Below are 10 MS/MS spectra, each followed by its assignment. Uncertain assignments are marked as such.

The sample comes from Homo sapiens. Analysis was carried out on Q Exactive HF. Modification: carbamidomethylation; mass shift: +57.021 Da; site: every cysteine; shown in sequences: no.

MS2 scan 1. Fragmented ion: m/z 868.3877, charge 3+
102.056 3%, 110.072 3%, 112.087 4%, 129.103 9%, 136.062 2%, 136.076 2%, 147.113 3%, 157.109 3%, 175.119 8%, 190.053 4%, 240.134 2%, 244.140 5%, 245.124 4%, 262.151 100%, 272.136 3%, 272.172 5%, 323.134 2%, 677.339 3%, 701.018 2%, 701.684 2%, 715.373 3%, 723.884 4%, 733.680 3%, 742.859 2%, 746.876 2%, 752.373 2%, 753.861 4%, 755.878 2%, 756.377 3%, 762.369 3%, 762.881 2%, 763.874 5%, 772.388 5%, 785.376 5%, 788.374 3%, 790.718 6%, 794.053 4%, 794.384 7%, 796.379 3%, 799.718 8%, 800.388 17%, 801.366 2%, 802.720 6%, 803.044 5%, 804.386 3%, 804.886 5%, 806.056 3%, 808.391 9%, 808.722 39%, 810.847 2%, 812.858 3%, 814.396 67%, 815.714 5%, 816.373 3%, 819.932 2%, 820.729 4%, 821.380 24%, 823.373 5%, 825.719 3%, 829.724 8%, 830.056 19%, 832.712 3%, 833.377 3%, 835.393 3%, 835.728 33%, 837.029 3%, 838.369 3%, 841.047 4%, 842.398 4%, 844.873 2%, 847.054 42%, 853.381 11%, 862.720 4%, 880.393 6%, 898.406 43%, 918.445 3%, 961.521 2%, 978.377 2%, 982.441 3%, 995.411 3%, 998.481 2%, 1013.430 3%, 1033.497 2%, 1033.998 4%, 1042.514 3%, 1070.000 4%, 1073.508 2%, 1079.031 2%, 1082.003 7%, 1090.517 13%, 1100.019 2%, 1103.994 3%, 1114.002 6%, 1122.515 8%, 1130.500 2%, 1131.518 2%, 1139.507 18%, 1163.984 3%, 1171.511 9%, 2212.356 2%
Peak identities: -
Interpretation: no peptide assigned

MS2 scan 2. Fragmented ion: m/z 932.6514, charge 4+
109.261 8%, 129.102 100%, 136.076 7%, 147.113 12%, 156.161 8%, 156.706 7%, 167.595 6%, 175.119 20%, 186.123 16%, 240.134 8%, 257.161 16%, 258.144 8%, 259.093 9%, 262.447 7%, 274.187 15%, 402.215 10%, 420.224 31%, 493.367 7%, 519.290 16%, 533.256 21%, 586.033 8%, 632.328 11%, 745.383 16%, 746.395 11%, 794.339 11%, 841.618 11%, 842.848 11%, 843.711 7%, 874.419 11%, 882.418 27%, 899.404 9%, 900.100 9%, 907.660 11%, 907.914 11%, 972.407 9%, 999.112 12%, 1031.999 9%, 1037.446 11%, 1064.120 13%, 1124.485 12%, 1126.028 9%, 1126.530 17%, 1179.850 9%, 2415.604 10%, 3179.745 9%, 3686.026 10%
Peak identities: -
Interpretation: unknown

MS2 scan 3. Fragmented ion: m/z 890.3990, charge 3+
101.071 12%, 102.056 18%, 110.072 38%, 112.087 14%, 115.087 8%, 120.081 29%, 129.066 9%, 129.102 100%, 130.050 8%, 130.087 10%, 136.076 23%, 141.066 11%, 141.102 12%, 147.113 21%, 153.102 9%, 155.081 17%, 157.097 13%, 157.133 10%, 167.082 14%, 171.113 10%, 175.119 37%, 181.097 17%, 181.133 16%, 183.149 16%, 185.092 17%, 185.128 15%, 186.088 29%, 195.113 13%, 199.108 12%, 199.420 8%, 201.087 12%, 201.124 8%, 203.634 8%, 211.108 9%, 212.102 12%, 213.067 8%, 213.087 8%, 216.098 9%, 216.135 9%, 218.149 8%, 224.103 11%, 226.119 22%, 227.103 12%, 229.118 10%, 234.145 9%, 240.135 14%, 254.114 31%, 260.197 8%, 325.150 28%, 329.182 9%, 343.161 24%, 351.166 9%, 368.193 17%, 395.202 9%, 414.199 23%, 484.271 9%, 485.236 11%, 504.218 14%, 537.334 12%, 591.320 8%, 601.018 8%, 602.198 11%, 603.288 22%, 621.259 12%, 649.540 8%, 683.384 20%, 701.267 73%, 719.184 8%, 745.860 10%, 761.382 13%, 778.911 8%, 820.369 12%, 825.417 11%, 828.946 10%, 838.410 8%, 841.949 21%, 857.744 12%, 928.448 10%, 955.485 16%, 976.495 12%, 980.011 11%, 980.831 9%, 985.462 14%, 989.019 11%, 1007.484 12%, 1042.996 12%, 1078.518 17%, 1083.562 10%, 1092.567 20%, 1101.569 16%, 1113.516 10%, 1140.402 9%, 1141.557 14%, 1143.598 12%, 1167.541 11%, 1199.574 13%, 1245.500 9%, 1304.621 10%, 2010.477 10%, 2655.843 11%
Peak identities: -
Interpretation: unknown

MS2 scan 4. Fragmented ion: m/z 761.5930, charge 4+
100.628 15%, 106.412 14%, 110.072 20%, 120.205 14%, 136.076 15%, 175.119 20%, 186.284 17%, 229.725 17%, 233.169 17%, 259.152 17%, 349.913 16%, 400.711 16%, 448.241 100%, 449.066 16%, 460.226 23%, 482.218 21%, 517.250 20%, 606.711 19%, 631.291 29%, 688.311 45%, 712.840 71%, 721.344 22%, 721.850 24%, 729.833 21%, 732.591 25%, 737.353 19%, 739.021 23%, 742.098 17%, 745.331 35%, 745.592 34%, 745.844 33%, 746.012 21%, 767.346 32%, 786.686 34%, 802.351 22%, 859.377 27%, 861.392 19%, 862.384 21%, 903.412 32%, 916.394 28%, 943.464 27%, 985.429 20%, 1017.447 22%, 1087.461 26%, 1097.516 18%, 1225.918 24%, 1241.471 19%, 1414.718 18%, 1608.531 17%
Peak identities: -
Interpretation: unknown

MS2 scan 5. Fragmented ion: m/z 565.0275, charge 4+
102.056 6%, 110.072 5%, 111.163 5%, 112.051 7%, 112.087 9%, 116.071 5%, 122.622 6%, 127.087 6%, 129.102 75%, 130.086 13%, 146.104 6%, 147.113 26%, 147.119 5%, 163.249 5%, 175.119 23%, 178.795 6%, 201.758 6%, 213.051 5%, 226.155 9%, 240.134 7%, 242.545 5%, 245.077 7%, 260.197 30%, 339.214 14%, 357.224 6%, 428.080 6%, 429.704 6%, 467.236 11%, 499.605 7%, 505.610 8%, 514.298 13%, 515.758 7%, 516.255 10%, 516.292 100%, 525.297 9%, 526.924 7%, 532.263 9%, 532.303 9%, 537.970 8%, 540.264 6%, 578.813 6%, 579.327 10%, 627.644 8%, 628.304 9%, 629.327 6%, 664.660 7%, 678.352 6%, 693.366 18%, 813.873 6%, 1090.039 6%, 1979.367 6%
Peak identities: -
Interpretation: unidentified

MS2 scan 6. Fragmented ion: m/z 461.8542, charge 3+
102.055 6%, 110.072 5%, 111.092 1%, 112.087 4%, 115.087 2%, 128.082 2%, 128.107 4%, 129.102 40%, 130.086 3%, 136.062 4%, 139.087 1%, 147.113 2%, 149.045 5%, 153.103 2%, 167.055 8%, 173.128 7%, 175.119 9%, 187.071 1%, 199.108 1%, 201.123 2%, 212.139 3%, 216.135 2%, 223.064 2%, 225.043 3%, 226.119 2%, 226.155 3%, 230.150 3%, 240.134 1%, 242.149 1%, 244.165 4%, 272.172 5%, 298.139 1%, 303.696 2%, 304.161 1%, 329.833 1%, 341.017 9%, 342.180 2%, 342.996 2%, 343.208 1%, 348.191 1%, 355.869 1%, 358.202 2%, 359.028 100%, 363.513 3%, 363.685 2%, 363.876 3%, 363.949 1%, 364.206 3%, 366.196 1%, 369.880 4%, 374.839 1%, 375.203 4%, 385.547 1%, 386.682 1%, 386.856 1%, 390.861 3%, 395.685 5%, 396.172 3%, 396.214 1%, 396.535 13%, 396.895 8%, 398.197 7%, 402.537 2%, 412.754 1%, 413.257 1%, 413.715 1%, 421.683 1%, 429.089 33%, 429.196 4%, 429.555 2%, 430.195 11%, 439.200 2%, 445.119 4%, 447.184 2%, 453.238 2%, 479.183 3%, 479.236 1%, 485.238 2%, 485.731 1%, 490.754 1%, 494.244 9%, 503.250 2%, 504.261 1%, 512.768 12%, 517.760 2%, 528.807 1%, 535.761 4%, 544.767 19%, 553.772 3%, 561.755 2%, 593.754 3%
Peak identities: -
Interpretation: no peptide assigned

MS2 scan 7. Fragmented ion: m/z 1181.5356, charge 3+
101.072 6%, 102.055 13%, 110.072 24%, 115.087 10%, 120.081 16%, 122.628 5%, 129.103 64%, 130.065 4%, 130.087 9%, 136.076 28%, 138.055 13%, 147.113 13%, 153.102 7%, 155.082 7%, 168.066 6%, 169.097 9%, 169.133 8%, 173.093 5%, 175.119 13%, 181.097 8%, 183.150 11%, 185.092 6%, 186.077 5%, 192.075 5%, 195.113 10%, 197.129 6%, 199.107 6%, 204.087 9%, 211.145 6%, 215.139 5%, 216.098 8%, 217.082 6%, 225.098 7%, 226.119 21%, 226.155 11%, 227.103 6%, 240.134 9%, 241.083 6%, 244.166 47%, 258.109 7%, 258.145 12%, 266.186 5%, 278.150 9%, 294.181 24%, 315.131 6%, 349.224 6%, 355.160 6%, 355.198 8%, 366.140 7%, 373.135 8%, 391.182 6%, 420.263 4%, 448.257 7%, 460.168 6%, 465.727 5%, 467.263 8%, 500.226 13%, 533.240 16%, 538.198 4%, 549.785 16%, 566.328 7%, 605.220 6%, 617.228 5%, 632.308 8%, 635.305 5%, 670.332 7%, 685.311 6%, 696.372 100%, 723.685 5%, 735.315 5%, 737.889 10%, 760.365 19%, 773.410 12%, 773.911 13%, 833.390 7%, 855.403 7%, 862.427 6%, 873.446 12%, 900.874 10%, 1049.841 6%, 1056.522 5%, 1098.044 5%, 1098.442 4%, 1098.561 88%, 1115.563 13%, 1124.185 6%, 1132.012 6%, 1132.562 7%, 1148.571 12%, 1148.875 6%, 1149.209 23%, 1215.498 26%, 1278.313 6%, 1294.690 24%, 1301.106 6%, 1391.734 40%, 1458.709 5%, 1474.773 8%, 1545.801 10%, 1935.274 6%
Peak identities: -
Interpretation: unassigned

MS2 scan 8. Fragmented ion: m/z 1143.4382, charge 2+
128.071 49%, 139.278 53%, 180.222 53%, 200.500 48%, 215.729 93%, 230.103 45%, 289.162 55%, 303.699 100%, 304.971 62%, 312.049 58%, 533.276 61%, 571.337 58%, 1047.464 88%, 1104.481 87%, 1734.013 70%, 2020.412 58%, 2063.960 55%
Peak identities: -
Interpretation: unassigned

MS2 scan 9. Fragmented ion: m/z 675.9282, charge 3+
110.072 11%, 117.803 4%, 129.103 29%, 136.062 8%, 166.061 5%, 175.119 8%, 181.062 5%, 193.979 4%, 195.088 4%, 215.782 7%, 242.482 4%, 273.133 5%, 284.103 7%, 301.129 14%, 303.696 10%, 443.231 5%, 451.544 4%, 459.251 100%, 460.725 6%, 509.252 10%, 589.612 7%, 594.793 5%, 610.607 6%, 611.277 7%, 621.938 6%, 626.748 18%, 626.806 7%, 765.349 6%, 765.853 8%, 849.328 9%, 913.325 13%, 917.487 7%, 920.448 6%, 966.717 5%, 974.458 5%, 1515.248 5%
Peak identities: -
Interpretation: no confident match

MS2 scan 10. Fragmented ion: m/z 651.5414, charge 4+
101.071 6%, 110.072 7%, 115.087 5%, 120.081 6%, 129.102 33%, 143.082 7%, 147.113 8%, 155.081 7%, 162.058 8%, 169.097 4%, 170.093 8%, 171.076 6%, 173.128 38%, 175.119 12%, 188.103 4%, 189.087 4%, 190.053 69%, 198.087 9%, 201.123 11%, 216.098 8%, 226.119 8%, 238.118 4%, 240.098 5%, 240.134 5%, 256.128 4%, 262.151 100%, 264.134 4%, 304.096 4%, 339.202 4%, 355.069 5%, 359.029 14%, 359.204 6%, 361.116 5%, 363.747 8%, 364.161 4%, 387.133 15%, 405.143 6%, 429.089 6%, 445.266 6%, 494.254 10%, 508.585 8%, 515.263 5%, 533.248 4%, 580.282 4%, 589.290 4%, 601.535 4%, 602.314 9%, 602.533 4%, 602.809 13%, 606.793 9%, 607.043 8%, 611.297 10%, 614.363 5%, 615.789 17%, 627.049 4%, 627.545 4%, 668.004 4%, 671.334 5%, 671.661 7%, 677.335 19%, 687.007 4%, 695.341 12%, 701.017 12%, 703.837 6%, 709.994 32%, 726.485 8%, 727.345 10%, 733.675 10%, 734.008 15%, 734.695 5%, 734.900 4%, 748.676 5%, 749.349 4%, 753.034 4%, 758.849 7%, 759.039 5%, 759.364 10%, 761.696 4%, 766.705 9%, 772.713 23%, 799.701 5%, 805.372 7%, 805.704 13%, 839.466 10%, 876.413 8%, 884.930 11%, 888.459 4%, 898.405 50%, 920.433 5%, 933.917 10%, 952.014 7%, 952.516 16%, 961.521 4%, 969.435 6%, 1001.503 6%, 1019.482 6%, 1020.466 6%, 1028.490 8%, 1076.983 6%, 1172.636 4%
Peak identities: -
Interpretation: none found